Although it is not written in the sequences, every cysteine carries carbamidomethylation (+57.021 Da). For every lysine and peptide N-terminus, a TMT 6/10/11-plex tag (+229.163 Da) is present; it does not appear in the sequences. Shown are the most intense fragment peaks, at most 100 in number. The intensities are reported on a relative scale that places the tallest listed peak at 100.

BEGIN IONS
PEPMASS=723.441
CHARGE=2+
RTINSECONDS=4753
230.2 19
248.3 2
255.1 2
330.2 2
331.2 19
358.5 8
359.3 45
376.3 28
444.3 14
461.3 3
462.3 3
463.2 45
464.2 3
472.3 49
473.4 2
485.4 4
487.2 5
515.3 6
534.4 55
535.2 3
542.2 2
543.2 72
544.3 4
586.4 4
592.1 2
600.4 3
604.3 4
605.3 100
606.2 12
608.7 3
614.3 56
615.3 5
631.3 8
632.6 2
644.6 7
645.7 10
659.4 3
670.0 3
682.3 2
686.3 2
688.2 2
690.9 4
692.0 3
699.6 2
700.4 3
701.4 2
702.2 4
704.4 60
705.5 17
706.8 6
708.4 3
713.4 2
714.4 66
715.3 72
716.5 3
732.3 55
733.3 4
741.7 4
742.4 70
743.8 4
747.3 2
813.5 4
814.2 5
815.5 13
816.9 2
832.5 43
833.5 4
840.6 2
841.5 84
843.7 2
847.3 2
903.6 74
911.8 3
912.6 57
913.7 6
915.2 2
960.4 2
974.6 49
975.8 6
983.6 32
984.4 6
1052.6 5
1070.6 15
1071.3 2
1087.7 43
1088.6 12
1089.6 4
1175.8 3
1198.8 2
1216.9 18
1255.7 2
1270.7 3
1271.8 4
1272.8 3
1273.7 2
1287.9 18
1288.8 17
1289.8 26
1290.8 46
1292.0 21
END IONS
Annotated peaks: 376.3 y_1, 463.2 y_2, 534.4 y_3, 605.3 y_4, 704.4 y_5, 832.5 y_6, 903.6 y_7, 974.6 y_8, 1087.7 y_9, 359.3 b_1, 472.3 b_2, 543.2 b_3, 614.3 b_4, 742.4 b_5, 841.5 b_6, 912.6 b_7, 983.6 b_8, 1070.6 b_9, 815.5 y_6-NH3, 1052.6 b_9-H2O, 331.2 a_1, 444.3 a_2, 515.3 a_3, 586.4 a_4, 813.5 a_6, 714.4 precursor-H2O 2+, 715.3 precursor-NH3 2+, 464.2 y_2 isotope, 473.4 b_2 isotope, 535.2 y_3 isotope, 544.3 b_3 isotope, 606.2 y_4 isotope, 615.3 b_4 isotope, 705.5 y_5 isotope, 833.5 y_6 isotope, 913.7 b_7 isotope, 984.4 b_8 isotope, 1088.6 y_9 isotope
Candidates, best first:
1) ELAAQVAASK (high)
PTMs: only the fixed ones; Formula: C58[13C]8H114N14[15N]2O19; Calculated mass: 1444.8655 Da; Intensity explained: 76%; Bonds covered: 9 of 9; From protein: Coiled-coil domain-containing protein 22 homolog (PAPYR_5025, A0ABQ8UIC3); Protein positions: 392-401; Species: Paratrimastix pyriformis

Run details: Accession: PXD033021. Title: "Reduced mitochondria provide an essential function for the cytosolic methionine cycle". Biological source: Paratrimastix pyriformis. Experimental condition: material: cells; tmt channels: differential centrifugation subcellular fractions (LOPIT). The digest was prepared with trypsin. MS2 spectra: CID, acquired on Orbitrap Fusion. Fragments were measured at unit resolution, so match them within 0.5 m/z.